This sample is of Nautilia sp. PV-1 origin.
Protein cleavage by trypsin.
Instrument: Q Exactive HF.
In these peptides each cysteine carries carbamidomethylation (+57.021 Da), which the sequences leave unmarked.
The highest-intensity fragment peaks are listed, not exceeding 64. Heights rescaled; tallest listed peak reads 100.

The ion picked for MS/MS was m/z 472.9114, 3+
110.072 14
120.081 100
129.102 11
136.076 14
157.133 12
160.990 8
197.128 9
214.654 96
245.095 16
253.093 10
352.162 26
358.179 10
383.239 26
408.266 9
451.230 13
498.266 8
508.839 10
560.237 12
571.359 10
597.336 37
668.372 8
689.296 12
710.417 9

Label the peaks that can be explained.
110.07  H immonium
120.08  F immonium
129.10  y1-18
245.10  b2
253.09  internal DH
352.16  internal VDH
358.18  b3
383.24  y3
451.23  internal VDHV
498.27  y4
560.24  b5
597.34  y5
689.30  b6-18
710.42  y6

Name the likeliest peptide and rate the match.
PM(+15.99)LDSFLVDHVK
Confidence: secure

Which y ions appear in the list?
y3, y4, y5 and y6.

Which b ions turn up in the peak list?
b2, b3 and b5.

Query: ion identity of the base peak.
Ion: F immonium. m/z: 120.081. Corresponds to the immonium ion of phenylalanine.